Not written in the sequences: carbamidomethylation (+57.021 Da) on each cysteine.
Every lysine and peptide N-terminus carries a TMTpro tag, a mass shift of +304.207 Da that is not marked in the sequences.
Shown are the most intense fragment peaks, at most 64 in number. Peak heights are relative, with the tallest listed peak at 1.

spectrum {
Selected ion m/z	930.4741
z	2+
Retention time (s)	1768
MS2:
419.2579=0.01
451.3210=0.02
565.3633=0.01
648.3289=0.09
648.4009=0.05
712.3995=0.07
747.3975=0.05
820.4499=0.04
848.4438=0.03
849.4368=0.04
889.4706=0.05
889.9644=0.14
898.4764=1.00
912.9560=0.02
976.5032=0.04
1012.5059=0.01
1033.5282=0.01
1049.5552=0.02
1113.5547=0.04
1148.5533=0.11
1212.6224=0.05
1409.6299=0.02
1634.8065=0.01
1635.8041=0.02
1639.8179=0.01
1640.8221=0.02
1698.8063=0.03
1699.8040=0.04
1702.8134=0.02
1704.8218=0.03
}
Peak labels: y1 (451.3210), y2 (565.3633), y3 (712.3995), y6 (1012.5059), y7 (1113.5547), y8 (1212.6224), b1 (419.2579), b3 (648.3289), b4 (747.3975), b5 (848.4438), b6 (976.5032), b7 (1033.5282), b8 (1148.5533), b10 (1409.6299), y3-CH4SO (648.4009), y7-CH4SO (1049.5552), a5 (820.4499), precursor-CH4SO(2+) (898.4764)
Sequence: NNDVTQGDM[Oxidation]NK
Match probability: 99%
Mods: oxidation on M9 | Elemental formula: C63[13C]14H128N18[15N]4O28S | Theoretical neutral mass: 1858.9340 Da | Share of listed intensity explained: 80% | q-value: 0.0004 | Protein's organism: Plasmodium falciparum | Measured neutral mass: 1858.934 Da | Stretches of unproven order: N2-D3

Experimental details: Biological source: Plasmodium falciparum 3D7. Sample conditions: strain: 3D7; material: schizonts; treatment: compound 2 for 2 h then washout for 15 min; extract: phosphopeptides (SMOAC TiO2 and Fe-NTA), high pH reversed-phase fraction; tmt mix: PKG-GFP control, pkg T695A and pkg T695E lines (rapamycin treated), 3 biological x 2 technical replicates; fraction: 4. Cleaved with trypsin. Run on Orbitrap Eclipse, fragmented with CID.